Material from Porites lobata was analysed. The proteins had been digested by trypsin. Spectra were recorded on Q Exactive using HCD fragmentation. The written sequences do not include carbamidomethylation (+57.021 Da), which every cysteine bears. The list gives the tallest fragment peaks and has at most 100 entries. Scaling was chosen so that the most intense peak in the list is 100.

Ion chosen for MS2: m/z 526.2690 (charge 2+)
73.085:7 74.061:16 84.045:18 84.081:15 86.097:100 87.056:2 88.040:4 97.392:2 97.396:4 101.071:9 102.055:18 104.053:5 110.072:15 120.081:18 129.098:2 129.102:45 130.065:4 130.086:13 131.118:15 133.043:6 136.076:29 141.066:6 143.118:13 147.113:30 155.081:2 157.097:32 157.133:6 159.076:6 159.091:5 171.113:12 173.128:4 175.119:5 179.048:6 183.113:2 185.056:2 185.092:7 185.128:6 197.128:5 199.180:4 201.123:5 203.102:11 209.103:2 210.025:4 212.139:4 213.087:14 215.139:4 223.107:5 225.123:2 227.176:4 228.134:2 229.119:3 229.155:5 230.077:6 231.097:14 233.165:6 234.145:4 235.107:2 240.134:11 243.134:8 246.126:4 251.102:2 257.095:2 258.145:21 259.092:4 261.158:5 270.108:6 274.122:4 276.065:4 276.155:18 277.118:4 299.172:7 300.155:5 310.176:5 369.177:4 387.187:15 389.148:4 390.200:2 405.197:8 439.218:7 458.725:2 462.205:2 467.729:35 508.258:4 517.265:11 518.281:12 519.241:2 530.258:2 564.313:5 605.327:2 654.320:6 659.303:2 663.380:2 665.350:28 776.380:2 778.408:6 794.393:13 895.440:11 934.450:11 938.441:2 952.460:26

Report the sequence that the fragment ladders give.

Precursor (2+) at m/z 526.2690: neutral mass 1050.523 Da.

The y-ion series, read from the C-terminus, with a start of 19.018 (water plus a proton):
y1 147.113: +128.095 = K
y2 276.155: +129.042 = E
y3 405.197: +129.042 = E
y4 518.281: +113.084 = L/I
y5 665.350: +147.069 = F
y6 794.393: +129.043 = E
y7 895.440: +101.047 = T
y8 952.460: +57.020 = G
MH+ exceeds the last y ion by 99.07, corresponding to V

The b series is read from the N-terminus and starts from a proton (1.007):
b(n) 157.097: +156.090 = perhaps R, or G + V (order unknown)
b(n) 258.145: +101.048 = T
b(n) 387.187: +129.042 = E
b(n) 776.380: +389.193 = an open gap
Remaining mass between the last b ion and MH+ - H2O: 257.14 = perhaps E + K, or R + T (order unknown)

Matched to VGTEFLEEK, 1050.523 Da calc. Caveat: nothing in these steps tells L from I.

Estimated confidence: near certain
Interpreted peaks: 74.061 -> T immonium; 84.045 -> E-18 immonium; 84.081 -> K-17 immonium; 86.097 -> L/I immonium; 102.055 -> E immonium; 120.081 -> F immonium; 129.102 -> a2; 130.086 -> y1-17; 141.066 -> GT-18 internal; 147.113 -> y1; 157.097 -> b2; 159.076 -> GT internal; 203.102 -> TE-28 internal; 213.087 -> TE-18 internal; 215.139 -> LE-28 internal; 225.123 -> LE-18 internal; 231.097 -> TE internal; 233.165 -> FL-28 internal; 240.134 -> b3-18; 243.134 -> LE internal; 258.145 -> b3; 259.092 -> EE internal; 261.158 -> FL internal; 276.155 -> y2; 277.118 -> EF internal; 369.177 -> b4-18; 387.187 -> b4; 390.200 -> EFL internal; 405.197 -> y3; 439.218 -> y7-18^2; 467.729 -> y8-18^2; 517.265 -> precursor-18^2; 518.281 -> y4; 519.241 -> EFLE internal; 665.350 -> y5; 776.380 -> b7; 794.393 -> y6; 895.440 -> y7; 934.450 -> y8-18; 952.460 -> y8